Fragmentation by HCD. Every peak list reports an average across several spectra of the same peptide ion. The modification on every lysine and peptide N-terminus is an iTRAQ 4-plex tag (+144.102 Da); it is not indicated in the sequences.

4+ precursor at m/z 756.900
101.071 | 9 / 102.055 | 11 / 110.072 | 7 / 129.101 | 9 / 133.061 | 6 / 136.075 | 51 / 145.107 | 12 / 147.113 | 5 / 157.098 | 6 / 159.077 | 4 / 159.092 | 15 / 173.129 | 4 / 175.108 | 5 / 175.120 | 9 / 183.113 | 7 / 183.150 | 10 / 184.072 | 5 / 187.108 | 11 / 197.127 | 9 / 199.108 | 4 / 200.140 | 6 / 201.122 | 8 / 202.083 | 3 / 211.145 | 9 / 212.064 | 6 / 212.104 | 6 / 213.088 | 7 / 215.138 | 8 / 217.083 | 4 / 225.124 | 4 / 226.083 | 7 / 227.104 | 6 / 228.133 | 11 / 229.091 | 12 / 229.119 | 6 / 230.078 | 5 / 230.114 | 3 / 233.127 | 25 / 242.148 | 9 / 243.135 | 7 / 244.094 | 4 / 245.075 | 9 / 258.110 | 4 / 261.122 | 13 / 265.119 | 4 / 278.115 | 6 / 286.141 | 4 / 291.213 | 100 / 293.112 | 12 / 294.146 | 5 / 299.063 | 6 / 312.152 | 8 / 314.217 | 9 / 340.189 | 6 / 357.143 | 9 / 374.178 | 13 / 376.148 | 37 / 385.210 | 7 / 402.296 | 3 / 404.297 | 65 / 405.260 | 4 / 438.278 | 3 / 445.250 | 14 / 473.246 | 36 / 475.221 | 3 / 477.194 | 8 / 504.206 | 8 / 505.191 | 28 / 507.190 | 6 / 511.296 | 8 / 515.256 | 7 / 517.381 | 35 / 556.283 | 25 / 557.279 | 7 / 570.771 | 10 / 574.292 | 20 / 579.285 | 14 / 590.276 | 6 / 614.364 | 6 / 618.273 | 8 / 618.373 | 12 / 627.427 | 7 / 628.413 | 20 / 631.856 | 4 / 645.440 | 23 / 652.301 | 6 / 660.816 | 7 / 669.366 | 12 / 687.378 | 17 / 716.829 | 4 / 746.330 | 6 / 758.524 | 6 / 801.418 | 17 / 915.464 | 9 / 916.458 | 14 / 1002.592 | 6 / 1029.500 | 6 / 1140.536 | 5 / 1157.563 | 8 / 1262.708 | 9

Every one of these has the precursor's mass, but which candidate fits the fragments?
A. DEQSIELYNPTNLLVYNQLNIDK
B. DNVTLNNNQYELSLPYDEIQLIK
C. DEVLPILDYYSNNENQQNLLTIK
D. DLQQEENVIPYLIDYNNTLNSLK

DNVTLNNNQYELSLPYDEIQLIK, option B.

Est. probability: 0.99
What each peak is:
101.07 → imm. Q
102.06 → imm. E
136.08 → imm. Y
145.11 → whole tag
173.13 → internal-VT-CO
183.11 → internal-VT-H2O
183.15 → internal-LP-CO
197.13 → internal-TL-H2O
200.14 → internal-LN-CO
201.12 → internal-VT
211.15 → internal-LP
215.14 → internal-TL
217.08 → internal-DE-CO
225.12 → internal-EL-H2O
228.13 → internal-LN
229.09 → internal-NN
233.13 → internal-PY-CO
242.15 → internal-IQ
243.14 → internal-EL
245.08 → internal-DE
261.12 → internal-PY
265.12 → internal-YE-CO
291.21 → y1
293.11 → internal-YE
374.18 → b2
376.15 → internal-PYD
404.30 → y2
445.25 → a3
473.25 → b3
505.19 → internal-PYDE
517.38 → y3
556.28 → b4-H2O
557.28 → b4-H2O isotope
574.29 → b4
618.27 → internal-PYDEI
627.43 → y4-H2O
628.41 → y4-NH3
631.86 → y9^2
645.44 → y4
669.37 → b5-H2O
687.38 → b5
746.33 → internal-PYDEIQ
758.52 → y5
801.42 → b6
915.46 → b7
1002.59 → y7
1029.50 → b8
1140.54 → b9-NH3
1157.56 → b9
1262.71 → y9